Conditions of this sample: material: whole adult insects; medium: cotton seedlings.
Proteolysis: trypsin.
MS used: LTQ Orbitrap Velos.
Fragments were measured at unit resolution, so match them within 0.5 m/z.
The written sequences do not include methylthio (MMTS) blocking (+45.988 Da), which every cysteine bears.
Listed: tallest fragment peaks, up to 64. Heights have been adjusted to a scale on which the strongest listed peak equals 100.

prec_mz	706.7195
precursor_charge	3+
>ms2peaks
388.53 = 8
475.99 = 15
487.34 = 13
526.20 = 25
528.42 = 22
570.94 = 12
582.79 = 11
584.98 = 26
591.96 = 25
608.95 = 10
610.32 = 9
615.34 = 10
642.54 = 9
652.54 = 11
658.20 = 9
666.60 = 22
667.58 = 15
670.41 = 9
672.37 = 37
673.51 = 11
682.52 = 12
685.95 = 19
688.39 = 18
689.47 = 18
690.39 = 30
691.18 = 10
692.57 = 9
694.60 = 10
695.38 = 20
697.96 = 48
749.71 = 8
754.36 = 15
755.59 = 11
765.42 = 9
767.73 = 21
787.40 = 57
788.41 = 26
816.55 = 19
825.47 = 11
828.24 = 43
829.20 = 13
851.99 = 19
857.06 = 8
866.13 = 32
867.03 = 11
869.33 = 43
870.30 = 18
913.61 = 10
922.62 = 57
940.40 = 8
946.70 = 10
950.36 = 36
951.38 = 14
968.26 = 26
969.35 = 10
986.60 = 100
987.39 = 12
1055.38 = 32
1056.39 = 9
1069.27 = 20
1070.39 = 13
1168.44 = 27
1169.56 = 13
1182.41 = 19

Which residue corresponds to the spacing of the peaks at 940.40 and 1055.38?
A difference of 114.98 is observed; it matches aspartate (D), residue mass 115.03.

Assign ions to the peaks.
y(4)	487.34
b(9)++	528.42
b(10)++	584.98
y(5)	615.34
b(11)++	666.60
y(6)	672.37
y(6) M+1	673.51
b(6)	682.52
y(7)	787.40
y(7) M+1	788.41
b(14)++	816.55
b(15)++	866.13
b(16)++	922.62
b(8)	940.40
y(16)++	946.70
y(8)	950.36
y(8) M+1	951.38
b(17)++	986.60
b(9)	1055.38
b(9) M+1	1056.39
b(10)	1168.44
b(10) M+1	1169.56

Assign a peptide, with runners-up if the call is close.
IIVKDIEEDLYDGQVLQK
Confidence: 0.99

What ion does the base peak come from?
The peak at m/z 986.60 comes from b(17)++, that is, the first 17 residues (IIVKDIEEDLYDGQVLQ), charge 2+.

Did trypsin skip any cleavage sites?
1 altogether: after K4.

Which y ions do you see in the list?
y4, y5, y6, y7, y8 and y16.

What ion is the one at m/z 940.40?
The signal at m/z 940.40 corresponds to b(8), namely the first 8 residues (IIVKDIEE), charge 1+.